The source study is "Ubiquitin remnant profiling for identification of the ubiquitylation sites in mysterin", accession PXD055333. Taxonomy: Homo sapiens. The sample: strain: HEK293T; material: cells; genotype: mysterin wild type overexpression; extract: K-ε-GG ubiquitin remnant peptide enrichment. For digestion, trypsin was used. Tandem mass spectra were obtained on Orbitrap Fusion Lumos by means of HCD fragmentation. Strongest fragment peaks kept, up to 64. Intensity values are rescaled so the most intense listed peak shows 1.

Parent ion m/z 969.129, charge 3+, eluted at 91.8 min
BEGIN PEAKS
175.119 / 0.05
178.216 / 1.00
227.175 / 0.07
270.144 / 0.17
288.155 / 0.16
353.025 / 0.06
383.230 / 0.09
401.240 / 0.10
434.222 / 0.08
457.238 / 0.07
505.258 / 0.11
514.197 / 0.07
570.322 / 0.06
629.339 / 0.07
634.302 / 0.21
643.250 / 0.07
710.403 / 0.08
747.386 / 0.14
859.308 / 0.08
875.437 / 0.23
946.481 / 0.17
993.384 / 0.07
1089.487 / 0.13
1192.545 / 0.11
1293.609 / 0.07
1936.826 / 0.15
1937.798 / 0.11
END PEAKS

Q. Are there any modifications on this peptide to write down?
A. Yes, this peptide has a diglycine remnant of ubiquitin on K8 and carbamidomethylation on C22.

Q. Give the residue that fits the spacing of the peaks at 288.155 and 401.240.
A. Subtraction gives 113.085, which matches the residue mass of leucine or isoleucine (L/I) (113.084).

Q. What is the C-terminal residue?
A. Arginine, i.e. R.

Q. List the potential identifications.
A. SSILLDVK[+114.0429]PWDDETDMAQLEAC[+57.0215]VR
Confidence: confident
Runners-up: n/a

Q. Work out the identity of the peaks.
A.
| m/z | ion |
|---|---|
| 175.119 | y1 |
| 434.222 | y3 |
| 505.258 | y4 |
| 634.302 | y5 |
| 747.386 | y6 |
| 875.437 | y7 |
| 946.481 | y8 |
| 1192.545 | y10 |
| 1293.609 | y11 |
| 1089.487 | y17++ |
| 288.155 | b3 |
| 401.240 | b4 |
| 270.144 | b3-H2O |
| 383.230 | b4-H2O |
| 710.403 | b7-H2O |
| 227.175 | internal-IL |
| 514.197 | internal-PWDD |
| 570.322 | internal-LDVK[+114.0429] |

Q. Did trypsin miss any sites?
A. None present.

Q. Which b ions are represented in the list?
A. b3 and b4.

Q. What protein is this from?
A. Elongation factor 1-delta (EEF1D, P29692), residues 196 to 219.